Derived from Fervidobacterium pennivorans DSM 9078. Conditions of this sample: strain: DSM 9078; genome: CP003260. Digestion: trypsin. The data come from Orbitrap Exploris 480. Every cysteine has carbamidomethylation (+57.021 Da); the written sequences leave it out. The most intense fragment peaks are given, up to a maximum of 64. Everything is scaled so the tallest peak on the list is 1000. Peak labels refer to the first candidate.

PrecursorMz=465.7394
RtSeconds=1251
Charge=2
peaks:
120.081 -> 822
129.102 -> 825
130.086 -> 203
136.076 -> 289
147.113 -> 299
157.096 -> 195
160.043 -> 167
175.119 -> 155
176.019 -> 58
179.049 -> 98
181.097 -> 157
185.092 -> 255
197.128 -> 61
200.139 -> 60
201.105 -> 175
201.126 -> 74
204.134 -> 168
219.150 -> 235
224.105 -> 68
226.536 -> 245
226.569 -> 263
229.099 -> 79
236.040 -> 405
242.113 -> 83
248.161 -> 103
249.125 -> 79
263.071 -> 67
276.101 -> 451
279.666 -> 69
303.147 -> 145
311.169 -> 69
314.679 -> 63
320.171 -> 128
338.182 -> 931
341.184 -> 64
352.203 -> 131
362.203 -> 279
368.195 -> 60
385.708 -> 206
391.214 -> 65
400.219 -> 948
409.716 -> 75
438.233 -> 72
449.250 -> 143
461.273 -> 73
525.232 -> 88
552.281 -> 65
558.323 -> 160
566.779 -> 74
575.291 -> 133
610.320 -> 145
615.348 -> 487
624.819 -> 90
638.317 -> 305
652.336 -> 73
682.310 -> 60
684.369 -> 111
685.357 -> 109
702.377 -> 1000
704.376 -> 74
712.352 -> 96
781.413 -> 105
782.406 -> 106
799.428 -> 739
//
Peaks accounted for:
147.113 → y1
248.161 → y2
362.203 → y3
461.273 → y4
558.323 → y5
279.666 → y5^2
615.348 → y6
702.377 → y7
799.428 → y8
400.219 → y8^2
229.099 → b2
129.102 → y1-H2O
130.086 → y1-NH3
684.369 → y7-H2O
685.357 → y7-NH3
781.413 → y8-H2O
782.406 → y8-NH3
391.214 → y8-H2O^2
201.105 → a2
224.105 → PSG-H2O internal
242.113 → PSG internal
311.169 → PVN internal
341.184 → SGPV internal
368.195 → GPVN internal
438.233 → PSGPV internal
552.281 → PSGPVN internal
Peptide: MPSGPVNTK
Est. probability: 99%
Next best: none
PTMs: none; Share of listed intensity explained: 47%; Backbone bonds with an ion: 8 of 8; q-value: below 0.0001; Organism: Fervidobacterium pennivorans; Observed mass: 929.464 Da; Residues whose order the peaks leave open: none